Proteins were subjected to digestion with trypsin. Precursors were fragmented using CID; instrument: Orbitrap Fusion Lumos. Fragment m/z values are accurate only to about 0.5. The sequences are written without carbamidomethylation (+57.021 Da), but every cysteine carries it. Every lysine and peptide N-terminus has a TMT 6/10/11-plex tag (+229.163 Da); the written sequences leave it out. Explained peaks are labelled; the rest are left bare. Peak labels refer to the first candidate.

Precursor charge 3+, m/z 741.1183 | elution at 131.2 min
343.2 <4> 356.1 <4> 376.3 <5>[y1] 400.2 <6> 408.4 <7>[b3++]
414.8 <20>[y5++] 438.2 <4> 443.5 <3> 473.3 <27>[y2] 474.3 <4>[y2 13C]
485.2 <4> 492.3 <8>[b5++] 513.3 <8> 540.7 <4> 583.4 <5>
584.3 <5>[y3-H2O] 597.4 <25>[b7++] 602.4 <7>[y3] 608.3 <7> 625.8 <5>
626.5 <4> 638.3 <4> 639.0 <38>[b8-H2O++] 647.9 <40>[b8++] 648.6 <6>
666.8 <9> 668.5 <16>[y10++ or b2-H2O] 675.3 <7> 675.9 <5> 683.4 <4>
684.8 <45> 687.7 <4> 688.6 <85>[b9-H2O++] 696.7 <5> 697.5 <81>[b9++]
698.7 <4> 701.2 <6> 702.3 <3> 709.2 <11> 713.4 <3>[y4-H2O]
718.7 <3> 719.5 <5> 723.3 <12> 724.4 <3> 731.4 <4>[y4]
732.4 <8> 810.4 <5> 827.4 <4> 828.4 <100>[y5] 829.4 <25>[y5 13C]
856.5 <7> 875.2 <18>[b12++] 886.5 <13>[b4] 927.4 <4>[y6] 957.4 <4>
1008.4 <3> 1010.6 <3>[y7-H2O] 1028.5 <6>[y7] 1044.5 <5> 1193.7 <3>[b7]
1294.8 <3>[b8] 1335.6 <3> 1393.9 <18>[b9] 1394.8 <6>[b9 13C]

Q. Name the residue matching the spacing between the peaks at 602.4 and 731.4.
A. The gap comes to 129.0. The residue that fits is glutamate (E), residue mass 129.0.

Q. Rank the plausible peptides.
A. KVEAPPITVPEEPK
Match confidence: confident, 99%

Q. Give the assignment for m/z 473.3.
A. The ion y2 accounts for m/z 473.3: the last 2 residues (PK), charge 1+.

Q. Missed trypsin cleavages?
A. Yes, 1: after K1.

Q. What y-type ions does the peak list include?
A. y1, y2, y3, y4, y5, y6 and y7.